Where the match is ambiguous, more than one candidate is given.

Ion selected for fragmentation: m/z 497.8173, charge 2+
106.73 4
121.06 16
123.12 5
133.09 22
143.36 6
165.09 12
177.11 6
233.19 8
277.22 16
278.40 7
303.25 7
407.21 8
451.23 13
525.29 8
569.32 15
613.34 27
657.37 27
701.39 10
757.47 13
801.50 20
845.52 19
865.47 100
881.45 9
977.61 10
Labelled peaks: 569.32 is y5
Possible sequences:
1. ILAKVEPPK	55%
Observed mass: 993.620 Da

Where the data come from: Sample from Homo sapiens. Recorded for this sample: material: retinal pigment epithelium, organelle-enriched fraction; clinical group: early AMD (Minnesota Grading System stage 2). Proteolysis was carried out with trypsin. Data acquired on Orbitrap Fusion Lumos.